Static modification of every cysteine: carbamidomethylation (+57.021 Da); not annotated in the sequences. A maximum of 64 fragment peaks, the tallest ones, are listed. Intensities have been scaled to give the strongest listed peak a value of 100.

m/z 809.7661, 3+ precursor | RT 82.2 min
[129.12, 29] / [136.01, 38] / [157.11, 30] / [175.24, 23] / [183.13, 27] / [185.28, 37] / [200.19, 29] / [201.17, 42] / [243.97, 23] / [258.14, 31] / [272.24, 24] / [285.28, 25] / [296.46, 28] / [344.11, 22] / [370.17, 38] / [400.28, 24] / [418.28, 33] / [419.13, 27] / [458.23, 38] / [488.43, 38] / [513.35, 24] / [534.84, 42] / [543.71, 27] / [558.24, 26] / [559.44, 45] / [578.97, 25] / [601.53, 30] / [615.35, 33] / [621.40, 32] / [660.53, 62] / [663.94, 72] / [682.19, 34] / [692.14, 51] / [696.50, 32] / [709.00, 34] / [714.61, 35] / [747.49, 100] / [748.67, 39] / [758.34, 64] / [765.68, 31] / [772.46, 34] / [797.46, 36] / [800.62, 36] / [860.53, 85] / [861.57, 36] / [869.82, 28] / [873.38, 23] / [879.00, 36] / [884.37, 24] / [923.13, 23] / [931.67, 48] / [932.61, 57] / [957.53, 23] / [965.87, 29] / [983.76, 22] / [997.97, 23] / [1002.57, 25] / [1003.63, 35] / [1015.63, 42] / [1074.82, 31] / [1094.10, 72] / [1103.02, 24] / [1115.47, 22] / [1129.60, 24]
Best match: AGLPGSTEDKGAQAAAAALSTAVTLR
ID confidence: 90%
Modifications: none
Elemental formula: C102H175N31O37
Calculated monoisotopic mass: 2426.2765 Da
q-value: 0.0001
From protein: 6,7-dimethyl-8-ribityllumazine synthase (ribH, I7FD83)
Position in protein: 128-153
Organism: Mycolicibacterium smegmatis
Precursor neutral mass: 2426.276 Da
Order taken from the database: A1-G2, L3-D9, K10-A16, V23-L25
Marked peaks:
  129.12 b2
  157.11 y1-H2O
  175.24 y1
  488.43 y4
  559.44 y5
  660.53 y6
  747.49 y7
  748.67 y7 M+1
  800.62 y17^2
  860.53 y8
  861.57 y8 M+1
  884.37 b20^2
  931.67 y9
  1002.57 y10

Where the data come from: The biological material was derived from Mycolicibacterium smegmatis. Recorded for this sample: material: whole cells; medium: Middlebrook 7H9; time: mid-exponential phase (OD600 0.8); genotype: wild type. The sample was digested using trypsin. The instrument used was Orbitrap Fusion. Fragment masses are of low resolution, good to about 0.5 m/z.